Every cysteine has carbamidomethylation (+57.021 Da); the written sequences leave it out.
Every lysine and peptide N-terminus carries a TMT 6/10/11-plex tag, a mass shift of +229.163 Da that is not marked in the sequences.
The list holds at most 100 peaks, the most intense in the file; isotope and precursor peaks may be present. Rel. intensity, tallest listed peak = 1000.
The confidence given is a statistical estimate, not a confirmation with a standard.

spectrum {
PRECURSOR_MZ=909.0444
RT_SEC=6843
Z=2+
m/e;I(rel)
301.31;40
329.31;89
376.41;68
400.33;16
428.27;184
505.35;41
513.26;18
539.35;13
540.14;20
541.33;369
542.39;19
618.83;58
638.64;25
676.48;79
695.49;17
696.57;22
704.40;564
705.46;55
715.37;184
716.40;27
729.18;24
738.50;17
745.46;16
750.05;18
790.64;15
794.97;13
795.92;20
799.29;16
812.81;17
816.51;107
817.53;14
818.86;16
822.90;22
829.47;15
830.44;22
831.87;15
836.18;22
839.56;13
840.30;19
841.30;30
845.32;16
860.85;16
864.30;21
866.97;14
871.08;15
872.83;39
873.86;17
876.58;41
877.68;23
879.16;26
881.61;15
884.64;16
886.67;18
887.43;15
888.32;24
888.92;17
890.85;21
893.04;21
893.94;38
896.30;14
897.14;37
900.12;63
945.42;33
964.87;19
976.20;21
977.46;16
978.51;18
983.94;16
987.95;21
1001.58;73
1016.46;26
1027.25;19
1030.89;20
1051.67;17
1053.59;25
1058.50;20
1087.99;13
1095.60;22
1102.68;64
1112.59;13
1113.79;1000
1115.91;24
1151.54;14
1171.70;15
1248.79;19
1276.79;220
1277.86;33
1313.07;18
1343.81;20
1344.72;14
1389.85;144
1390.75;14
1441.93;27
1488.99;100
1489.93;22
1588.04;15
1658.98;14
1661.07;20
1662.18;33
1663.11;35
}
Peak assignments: y1 376.41, y2 505.35, y4 715.37, y5 816.51, y8 1113.79, y9 1276.79, y10 1389.85, y11 1488.99, b1 329.31, b2 428.27, b3 541.33, b4 704.40, b7 1001.58, b8 1102.68, b11 1441.93, y8-H2O 1095.60, a1 301.31, a4 676.48, precursor-H2O^2+ 900.12, b3 13C 542.39, b4 13C 705.46, y4 13C 716.40, y5 13C 817.53, y9 13C 1277.86, y10 13C 1390.75, y11 13C 1489.93
Ranked matches:
* VVLYPAETPIEK	firm
Precursor mass error: -0.5 ppm | Matched intensity: 70% | Backbone bonds with an ion: 8 of 11 | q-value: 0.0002 | Source protein: Acetyl-CoA synthetase (PAPYR_6378, A0ABQ8UIG0) | Protein's organism: Paratrimastix pyriformis | Observed mass: 1816.074 Da

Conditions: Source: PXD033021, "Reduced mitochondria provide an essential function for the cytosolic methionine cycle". Sample species: Paratrimastix pyriformis. The sample: material: cells; tmt channels: differential centrifugation subcellular fractions (LOPIT). Enzymatic digestion was performed using trypsin. Data were collected with CID fragmentation on Orbitrap Fusion. Fragment masses are of low resolution, good to about 0.5 m/z.